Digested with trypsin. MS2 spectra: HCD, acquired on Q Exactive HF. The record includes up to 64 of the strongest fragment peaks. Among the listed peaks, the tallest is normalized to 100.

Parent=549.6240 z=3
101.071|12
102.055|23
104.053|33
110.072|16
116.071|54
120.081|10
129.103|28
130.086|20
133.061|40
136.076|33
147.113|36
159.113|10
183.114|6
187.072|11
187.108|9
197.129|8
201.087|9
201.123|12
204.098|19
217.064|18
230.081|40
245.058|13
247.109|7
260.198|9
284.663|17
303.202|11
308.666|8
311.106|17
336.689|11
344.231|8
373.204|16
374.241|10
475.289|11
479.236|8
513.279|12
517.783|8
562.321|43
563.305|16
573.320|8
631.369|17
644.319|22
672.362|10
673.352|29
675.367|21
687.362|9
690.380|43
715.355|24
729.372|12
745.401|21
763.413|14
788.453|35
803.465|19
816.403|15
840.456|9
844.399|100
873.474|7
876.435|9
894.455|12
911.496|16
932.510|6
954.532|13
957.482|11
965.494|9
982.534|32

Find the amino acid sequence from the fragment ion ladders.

The precursor at m/z 549.6240, charge 3+, has a neutral mass of 1645.850 Da.

y ladder (C-terminus first), start = water + proton (19.018):
y1 147.113: +128.095 = K
y? 303.202: +156.089 = a gap that could be R, or G + V
y? 374.241: +71.039 = A
y? 475.289: +101.048 = T
y? 562.321: +87.032 = S
y? 690.380: +128.059 = Q
y? 803.465: +113.085 = L/I
y? 932.510: +129.045 = E
MH+ exceeds the last y ion by 714.35, corresponding to a stretch of undetermined residues

Starting from a proton (1.007), the b series reads from the N-terminus:
b? 513.279: +512.272 = a stretch of undetermined residues
b? 644.319: +131.040 = M
b? 715.355: +71.036 = A
b? 844.399: +129.044 = E
b? 957.482: +113.083 = L/I

Result: <512.272>MAELQSTA<156.089>K, incomplete where a mass is shown. Any L could be I.

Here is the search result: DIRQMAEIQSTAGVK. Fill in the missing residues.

Gap 512.272 -> DIRQ (512.271)
Gap 156.089 -> GV (156.090)
The whole peptide comes to 1645.846 Da, against 1645.850 measured.

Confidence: very strong, 99%
Marked peaks: 147.113 is y1, 303.202 is y3, 374.241 is y4, 475.289 is y5, 562.321 is y6, 690.380 is y7, 803.465 is y8, 932.510 is y9, 513.279 is b4, 644.319 is b5, 715.355 is b6, 844.399 is b7, 957.482 is b8, 129.103 is y1-H2O, 130.086 is y1-NH3, 672.362 is y7-H2O, 673.352 is y7-NH3, 336.689 is y7-H2O²⁺, 201.123 is a2, 687.362 is a6, 816.403 is a7, 101.071 is Q immonium, 102.055 is E immonium, 104.053 is M immonium